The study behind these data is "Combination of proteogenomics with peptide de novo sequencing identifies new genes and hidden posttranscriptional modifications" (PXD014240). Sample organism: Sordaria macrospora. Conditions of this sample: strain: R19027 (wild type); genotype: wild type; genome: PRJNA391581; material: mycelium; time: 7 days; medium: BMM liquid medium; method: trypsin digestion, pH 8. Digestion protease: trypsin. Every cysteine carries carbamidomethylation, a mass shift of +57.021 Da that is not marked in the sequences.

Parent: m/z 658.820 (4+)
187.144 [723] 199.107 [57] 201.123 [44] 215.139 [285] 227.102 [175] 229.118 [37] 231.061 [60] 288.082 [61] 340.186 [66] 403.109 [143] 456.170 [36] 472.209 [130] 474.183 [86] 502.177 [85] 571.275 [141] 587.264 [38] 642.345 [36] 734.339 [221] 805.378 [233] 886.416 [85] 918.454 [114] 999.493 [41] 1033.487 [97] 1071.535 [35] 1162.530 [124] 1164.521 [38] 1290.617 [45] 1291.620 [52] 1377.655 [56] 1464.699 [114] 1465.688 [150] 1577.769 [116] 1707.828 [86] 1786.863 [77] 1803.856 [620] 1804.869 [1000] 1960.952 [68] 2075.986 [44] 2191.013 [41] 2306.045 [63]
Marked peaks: 1804.87 is y15 iso1; 187.14 is a2; 1803.86 is y15; 215.14 is b2; 805.38 is y6; 734.34 is y5; 227.10 is int PE; 403.11 is int DDDG; 571.28 is y4; 472.21 is y3; 1162.53 is y9; 1577.77 is y13; 1464.70 is y12; 918.45 is y7; 1033.49 is y8; 340.19 is int PEI; 288.08 is int DDG; 231.06 is int DD; 199.11 is int PE-CO; 1377.66 is y11; 1291.62 is y10 iso1; 1290.62 is y10; 201.12 is int IS; 229.12 is int ID; 642.35 is int PEISSK
What it could be:
- TLIDDDGVPEISSKEDIAYVCHR (0.99)
Modifications: only the fixed ones
Formula: C112H178N30O41S
Theoretical neutral mass: 2631.2486 Da
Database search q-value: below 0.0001
Species: Sordaria macrospora
Order taken from the database: T1-L2, I3-V8, P9-E10, C21-R23